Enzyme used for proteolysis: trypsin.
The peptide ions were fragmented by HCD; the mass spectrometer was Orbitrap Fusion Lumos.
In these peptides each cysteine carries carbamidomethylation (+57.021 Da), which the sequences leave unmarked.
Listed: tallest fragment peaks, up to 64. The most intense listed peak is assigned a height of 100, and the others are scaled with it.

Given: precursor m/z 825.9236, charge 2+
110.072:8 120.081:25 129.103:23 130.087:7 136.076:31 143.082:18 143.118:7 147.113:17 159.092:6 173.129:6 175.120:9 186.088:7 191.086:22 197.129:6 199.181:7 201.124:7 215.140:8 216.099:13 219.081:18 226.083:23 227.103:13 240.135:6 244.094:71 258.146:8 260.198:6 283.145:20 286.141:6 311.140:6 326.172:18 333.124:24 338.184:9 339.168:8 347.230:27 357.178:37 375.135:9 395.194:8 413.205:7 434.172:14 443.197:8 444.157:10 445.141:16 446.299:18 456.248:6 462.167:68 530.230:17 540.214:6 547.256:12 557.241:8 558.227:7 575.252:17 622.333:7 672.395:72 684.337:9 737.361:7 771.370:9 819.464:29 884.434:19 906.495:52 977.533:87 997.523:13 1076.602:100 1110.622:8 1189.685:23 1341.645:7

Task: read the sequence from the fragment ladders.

For precursor m/z 825.9236 and charge 2+: neutral mass 1649.833 Da.

y series, read from the C-terminus, starting from water plus a proton (19.018):
y1 147.113: +128.095 = K
y2 260.198: +113.085 = L/I
y3 347.230: +87.032 = S
y4 446.299: +99.069 = V
y6 672.395: +226.096 = possibly E + P (order not shown)
y7 819.464: +147.069 = F
y8 906.495: +87.031 = S
y9 977.533: +71.038 = A
y10 1076.602: +99.069 = V
y11 1189.685: +113.083 = L/I
Delta (MH+ - last y): 461.15 = a stretch of undetermined residues

From a start of one proton (1.007), the b ions read from the N-terminal end:
b2 219.081: +218.074 = possibly A + M(+15.99), or M + S (order not shown)
b3 333.124: +114.043 = N
b4 462.167: +129.043 = E
b5 575.252: +113.085 = L/I

These steps get as far as [gap 218.074]NELVASF[gap 226.096]VSLK, leaving the gaps open. L is written for L/I.

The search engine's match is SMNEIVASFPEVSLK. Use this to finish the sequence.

- SM: calculated 218.073, observed 218.074
- PE: calculated 226.095, observed 226.096
Its calculated mass is 1649.833 Da, and the precursor gives 1649.833.

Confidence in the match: 99%
Fragment matches:
| m/z | ion |
|---|---|
| 120.08 | imm F |
| 129.10 | y1-H2O |
| 130.09 | y1-NH3 |
| 147.11 | y1 |
| 173.13 | internal SL-CO |
| 191.09 | a2 |
| 201.12 | internal SL |
| 216.10 | internal NE-CO |
| 219.08 | b2 |
| 226.08 | internal NE-H2O |
| 227.10 | internal PE |
| 240.14 | internal VAS-H2O |
| 244.09 | internal NE |
| 258.15 | internal VAS |
| 260.20 | y2 |
| 326.17 | internal PEV |
| 333.12 | b3 |
| 339.17 | internal NEI-H2O |
| 347.23 | y3 |
| 357.18 | internal NEI |
| 375.14 | internal MNE |
| 413.21 | internal PEVS |
| 434.17 | a4 |
| 444.16 | b4-H2O |
| 445.14 | b4-NH3 |
| 446.30 | y4 |
| 456.25 | internal NEIV |
| 462.17 | b4 |
| 547.26 | a5 |
| 557.24 | b5-H2O |
| 558.23 | b5-NH3 |
| 575.25 | b5 |
| 672.40 | y6 |
| 819.46 | y7 |
| 906.50 | y8 |
| 977.53 | y9 |
| 1076.60 | y10 |
| 1189.69 | y11 |